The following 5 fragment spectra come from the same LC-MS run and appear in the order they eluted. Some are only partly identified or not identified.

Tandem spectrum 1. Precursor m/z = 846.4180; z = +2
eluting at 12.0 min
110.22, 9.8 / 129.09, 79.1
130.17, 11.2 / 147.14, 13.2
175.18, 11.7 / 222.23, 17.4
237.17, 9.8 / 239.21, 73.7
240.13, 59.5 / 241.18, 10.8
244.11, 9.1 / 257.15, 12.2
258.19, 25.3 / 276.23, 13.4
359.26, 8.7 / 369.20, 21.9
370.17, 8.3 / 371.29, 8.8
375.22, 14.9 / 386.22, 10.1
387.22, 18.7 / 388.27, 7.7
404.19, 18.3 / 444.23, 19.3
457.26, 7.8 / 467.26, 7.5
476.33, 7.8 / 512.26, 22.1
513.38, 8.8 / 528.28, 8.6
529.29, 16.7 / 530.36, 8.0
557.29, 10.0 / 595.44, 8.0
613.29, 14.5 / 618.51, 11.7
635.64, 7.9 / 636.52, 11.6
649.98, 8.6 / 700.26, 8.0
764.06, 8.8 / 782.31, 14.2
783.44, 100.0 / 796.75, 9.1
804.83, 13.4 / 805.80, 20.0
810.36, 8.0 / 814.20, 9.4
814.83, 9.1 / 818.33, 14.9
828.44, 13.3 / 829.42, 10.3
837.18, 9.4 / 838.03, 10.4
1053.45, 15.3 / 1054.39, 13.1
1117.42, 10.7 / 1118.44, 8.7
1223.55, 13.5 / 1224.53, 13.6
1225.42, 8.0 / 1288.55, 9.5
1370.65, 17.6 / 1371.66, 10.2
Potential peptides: unknown

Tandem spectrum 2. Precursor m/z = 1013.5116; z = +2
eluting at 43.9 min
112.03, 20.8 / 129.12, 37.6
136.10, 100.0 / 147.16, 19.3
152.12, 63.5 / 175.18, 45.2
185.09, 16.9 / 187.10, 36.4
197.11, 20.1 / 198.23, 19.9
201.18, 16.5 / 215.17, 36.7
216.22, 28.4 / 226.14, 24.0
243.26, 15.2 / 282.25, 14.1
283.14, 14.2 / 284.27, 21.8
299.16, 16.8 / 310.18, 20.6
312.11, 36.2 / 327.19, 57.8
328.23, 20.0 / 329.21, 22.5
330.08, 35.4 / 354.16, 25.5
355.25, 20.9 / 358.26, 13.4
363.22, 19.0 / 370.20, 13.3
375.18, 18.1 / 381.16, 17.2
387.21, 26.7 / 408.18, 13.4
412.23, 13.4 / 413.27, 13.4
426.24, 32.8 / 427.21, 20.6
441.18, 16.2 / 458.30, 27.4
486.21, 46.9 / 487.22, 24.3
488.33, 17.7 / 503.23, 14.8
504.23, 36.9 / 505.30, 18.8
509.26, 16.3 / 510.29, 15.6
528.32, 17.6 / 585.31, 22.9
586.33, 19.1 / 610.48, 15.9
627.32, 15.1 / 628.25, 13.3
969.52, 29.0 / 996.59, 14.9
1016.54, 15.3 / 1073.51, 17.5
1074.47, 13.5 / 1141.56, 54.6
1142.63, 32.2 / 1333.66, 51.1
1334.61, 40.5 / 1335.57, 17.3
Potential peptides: no confident match

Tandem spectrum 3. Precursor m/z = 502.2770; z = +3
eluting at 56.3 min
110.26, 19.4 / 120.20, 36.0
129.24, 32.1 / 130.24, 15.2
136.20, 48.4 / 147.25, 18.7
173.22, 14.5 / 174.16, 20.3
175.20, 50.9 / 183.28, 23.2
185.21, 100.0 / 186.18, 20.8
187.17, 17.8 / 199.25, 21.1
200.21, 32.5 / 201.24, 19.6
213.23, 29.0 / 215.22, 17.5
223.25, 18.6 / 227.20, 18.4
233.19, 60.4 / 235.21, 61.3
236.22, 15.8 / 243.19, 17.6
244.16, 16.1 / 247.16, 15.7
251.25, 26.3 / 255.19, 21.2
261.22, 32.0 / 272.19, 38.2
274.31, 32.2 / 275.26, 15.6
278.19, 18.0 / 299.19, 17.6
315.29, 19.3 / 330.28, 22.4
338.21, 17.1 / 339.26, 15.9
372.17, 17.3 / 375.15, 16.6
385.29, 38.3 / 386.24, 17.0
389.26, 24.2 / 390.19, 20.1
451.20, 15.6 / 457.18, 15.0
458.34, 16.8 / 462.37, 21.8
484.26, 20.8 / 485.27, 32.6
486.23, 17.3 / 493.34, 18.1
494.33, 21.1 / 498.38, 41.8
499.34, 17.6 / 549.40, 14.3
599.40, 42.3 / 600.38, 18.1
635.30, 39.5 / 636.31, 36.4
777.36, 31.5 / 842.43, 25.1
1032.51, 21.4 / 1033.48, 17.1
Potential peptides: no reliable match

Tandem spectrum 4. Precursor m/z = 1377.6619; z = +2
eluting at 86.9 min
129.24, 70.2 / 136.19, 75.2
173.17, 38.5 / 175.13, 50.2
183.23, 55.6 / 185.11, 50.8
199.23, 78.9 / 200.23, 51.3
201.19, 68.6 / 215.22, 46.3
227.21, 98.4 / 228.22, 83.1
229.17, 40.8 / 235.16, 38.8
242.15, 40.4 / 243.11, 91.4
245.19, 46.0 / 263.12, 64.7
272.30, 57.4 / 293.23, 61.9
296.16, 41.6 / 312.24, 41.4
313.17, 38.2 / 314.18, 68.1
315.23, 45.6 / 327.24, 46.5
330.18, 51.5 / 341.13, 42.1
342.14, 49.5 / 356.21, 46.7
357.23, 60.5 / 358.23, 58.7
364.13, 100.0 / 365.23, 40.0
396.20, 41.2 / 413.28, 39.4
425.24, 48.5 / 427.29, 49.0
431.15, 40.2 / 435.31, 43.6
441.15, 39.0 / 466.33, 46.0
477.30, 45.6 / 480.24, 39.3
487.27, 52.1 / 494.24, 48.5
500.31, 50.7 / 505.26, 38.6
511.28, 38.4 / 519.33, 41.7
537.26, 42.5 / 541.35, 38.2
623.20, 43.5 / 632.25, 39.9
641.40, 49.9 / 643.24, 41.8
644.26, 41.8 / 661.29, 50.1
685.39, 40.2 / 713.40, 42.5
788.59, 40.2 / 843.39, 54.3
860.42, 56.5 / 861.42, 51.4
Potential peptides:
#1 IKASDESELESLLDATAYEALLEDE	30%
#2 something else	70%
Peak identities:
Imm-Y: 136.19
b2: 242.15
y2: 263.12
y4: 505.26
b6: 644.26
b8: 860.42

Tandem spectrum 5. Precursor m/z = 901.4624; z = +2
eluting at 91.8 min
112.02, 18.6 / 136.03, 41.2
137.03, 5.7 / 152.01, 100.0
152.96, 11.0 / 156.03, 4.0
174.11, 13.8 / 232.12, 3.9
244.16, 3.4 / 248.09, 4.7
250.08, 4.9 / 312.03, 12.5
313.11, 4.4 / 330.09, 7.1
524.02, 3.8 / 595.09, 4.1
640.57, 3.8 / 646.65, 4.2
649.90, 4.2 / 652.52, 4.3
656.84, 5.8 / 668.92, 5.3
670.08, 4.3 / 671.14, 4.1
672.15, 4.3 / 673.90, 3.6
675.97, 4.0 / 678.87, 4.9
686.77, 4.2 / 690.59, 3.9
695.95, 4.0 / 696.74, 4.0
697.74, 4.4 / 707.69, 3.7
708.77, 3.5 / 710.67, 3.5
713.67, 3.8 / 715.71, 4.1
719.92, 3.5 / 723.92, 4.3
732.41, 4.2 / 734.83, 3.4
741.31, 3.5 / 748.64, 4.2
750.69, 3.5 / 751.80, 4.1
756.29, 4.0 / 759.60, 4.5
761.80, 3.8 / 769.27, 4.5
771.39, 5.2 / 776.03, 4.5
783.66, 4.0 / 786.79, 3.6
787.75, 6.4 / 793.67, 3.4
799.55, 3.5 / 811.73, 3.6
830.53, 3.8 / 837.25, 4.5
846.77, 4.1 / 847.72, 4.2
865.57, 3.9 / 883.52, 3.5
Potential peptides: none found

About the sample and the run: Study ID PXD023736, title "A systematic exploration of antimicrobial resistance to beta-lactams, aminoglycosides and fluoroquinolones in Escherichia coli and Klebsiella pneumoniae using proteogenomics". Sample source (organism): Escherichia coli. Experimental condition: material: cell pellet; medium: Mueller-Hinton II broth; time: overnight culture. Proteins were digested with trypsin. Spectra were recorded on Orbitrap Fusion Lumos using HCD fragmentation. The fragment scans are low resolution (about ±0.5 m/z).